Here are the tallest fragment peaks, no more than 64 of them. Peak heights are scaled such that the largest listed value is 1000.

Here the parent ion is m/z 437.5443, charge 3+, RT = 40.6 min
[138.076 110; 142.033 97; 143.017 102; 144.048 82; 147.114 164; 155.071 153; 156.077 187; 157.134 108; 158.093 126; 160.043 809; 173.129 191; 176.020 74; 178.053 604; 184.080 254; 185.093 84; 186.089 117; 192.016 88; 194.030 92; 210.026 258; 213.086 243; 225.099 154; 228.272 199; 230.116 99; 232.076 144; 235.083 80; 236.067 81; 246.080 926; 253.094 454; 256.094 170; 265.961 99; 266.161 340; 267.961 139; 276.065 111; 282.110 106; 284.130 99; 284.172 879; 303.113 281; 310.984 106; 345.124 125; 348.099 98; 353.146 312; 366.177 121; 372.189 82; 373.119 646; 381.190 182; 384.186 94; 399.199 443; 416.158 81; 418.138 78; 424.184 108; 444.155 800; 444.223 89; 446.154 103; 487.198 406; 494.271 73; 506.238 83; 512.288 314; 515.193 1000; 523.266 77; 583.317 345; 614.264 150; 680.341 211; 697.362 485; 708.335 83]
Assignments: 147.11 -> y1, 158.09 -> int. NA-CO, 185.09 -> a2, 186.09 -> int. NA, 213.09 -> b2, 225.10 -> int. DH-CO, 232.08 -> int. C[+57.0215]A, 253.09 -> int. DH, 266.16 -> y2-H2O, 276.07 -> int. DC[+57.0215], 284.17 -> y2, 303.11 -> int. C[+57.0215]AA, 345.12 -> a3, 366.18 -> int. IDH, 373.12 -> b3, 381.19 -> y3-H2O, 399.20 -> y3, 416.16 -> a4, 418.14 -> int. DC[+57.0215]AA, 444.16 -> b4, 487.20 -> a5, 494.27 -> y4-H2O, 512.29 -> y4, 515.19 -> b5, 583.32 -> y5, 614.26 -> b6, 680.34 -> y6-NH3, 697.36 -> y6
Peptide call: PDC[+57.0215]AAVNAIDHK
Match confidence: 99%
Elemental formula: C54H87N17O19S; Precursor error: +2.0 ppm; Explained intensity: 57%; Order taken from the database: P1-D2

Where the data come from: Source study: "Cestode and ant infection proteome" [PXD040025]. Biological source: Temnothorax nylanderi. Digestion of the proteins employed trypsin. MS instrument: Q Exactive HF | fragmentation: HCD.